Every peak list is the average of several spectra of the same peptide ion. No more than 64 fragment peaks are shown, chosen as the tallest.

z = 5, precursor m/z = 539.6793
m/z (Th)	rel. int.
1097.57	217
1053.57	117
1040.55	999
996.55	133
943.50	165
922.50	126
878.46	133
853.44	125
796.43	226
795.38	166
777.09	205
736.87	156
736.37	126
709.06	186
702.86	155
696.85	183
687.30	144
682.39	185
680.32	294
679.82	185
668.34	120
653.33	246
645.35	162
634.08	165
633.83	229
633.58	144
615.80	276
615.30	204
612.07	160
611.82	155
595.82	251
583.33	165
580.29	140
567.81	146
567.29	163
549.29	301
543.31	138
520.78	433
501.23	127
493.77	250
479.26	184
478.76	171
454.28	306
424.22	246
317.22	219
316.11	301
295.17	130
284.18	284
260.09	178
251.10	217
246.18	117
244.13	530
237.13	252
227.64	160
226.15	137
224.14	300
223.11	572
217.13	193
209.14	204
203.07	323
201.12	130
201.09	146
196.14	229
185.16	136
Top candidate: YSDGFGPKPADIIH(+57.02)VPFNDLHAVK
Estimated confidence: 0.45
Other candidates: YSDGFGPK(+57.02)PADIIHVPFNDLHAVK (confidence 0.15); (+57.02)-YSDGFGPKPADIIHVPFNDLHAVK (confidence 0.15); YSDGFGPKPAD(+57.02)IIHVPFNDLHAVK (confidence 0.10); something unlisted (confidence 0.15)
Ion assignments for the first candidate:
246.18: y2
317.22: y3
454.28: y4
227.64: y4²⁺
284.18: y5²⁺
682.39: y6
796.43: y7
943.50: y8
1040.55: y9
520.78: y9²⁺
709.06: y19³⁺
777.09: y21³⁺
251.10: b2
223.11: a2
260.09: internal-SDG

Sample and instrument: The sample was obtained from Escherichia coli. Note that fragmentation was by HCD.